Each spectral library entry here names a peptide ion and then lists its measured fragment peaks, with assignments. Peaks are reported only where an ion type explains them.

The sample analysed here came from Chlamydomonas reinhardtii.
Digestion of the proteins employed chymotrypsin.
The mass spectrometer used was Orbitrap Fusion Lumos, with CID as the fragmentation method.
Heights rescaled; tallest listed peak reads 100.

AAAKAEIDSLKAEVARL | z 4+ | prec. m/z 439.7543
[143.081, 4][b(2)]  [328.192, 4][b(7)^2+]  [359.240, 3][y(3)]  [367.880, 6][y(10)^3+]  [385.705, 10][b(8)^2+]
[405.575, 4][y(11)^3+]  [429.235, 9][int(IDSL)]  [450.286, 5][y(8)^2+]  [493.803, 27][y(9)^2+]  [514.967, 3][y(14)^3+]
[538.645, 88][y(15)^3+]  [538.979, 100][y(15)^3+ isotope]  [542.291, 16][b(6)]  [551.316, 30][y(10)^2+]  [562.323, 17][y(16)^3+]
[562.658, 27][y(16)^3+ isotope]  [655.376, 4][b(7)]
Estimated probability: 0.99